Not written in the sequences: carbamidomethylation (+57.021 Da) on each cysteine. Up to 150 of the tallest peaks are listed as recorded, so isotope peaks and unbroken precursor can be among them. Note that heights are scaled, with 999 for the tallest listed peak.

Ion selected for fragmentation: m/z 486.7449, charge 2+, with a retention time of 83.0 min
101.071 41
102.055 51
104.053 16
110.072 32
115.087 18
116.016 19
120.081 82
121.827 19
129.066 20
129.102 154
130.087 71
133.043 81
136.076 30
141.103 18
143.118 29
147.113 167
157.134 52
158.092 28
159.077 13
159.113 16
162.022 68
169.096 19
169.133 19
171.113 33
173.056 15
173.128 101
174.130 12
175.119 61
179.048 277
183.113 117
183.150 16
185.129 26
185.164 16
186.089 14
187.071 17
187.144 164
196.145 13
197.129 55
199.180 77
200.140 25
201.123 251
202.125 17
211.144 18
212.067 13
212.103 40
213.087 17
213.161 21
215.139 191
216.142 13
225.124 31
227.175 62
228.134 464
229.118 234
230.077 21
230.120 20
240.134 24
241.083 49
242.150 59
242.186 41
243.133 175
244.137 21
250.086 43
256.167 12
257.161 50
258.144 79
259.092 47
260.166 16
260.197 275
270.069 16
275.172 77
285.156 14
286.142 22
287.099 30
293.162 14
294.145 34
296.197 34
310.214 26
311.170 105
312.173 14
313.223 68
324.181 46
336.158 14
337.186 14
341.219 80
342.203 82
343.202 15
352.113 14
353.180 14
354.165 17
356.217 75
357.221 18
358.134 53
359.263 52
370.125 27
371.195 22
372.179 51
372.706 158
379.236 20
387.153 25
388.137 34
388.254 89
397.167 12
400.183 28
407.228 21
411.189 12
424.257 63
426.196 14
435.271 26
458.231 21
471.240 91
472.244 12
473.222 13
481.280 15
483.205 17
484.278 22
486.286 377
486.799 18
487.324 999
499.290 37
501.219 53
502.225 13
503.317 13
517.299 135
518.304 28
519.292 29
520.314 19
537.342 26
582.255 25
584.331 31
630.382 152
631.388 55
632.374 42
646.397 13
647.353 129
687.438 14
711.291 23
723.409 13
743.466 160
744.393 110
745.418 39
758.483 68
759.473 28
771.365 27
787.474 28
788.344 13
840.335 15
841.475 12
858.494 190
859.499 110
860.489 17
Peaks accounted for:
y1 +C 179.048
y2 +A 250.086
b2 +NP 212.103
b3 +V 311.170
b4 +I 424.257
b5 +L 537.342
b7 +AD 723.409
b3-H2O 293.162
b3-NH3 294.145
b4-NH3 407.228
b5-NH3 520.314
Imm-C(cam) 133.043
b3 13C 312.173
Peptide call: NPVILADAC [highly likely]
Molecular formula: C41H69N11O14S; Monoisotopic mass: 971.4746 Da; Error: +0.6 ppm; Precursor neutral mass: 971.475 Da; Specificity: one end was not made by the enzyme; Stretches of unproven order: N1-P2, A6-D7

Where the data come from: The protease used was trypsin. Fragmented using HCD.